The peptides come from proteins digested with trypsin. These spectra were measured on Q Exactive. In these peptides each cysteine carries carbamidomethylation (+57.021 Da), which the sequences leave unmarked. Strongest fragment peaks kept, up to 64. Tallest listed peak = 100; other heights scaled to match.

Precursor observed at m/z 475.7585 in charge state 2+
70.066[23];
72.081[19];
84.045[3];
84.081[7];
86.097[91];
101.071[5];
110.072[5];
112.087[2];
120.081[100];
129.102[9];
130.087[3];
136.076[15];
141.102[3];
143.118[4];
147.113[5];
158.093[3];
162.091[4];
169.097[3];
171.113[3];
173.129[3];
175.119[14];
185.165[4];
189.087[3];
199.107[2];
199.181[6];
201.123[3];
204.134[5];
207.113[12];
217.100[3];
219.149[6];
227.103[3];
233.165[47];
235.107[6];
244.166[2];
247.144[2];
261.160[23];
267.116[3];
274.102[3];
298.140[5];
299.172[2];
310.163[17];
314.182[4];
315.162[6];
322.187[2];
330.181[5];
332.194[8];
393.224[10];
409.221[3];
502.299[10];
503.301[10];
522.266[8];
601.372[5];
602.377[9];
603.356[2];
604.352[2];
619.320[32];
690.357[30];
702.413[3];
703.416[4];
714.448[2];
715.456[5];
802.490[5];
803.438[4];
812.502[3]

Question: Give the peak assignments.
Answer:
120.081	immonium F
86.097	immonium L/I
233.165	a2+
619.320	y5+
690.357	y6+
70.066	immonium P
261.160	b2+
310.163	y5++
175.119	y1+
393.224	y3+
522.266	y4+
332.194	b3+
298.140	int APE
314.182	b3-H2O+
803.438	y7+
227.103	int PE
169.097	int AP
141.102	int AP-CO
84.045	immonium E-H2O
158.093	y1-NH3+
322.187	y2+
199.107	int PE-CO
112.087	immonium R-NH3

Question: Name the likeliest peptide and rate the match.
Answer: FLAPEAFR
Confidence in the match: 99%

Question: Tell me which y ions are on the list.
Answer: y1, y2, y3, y4, y5, y6 and y7.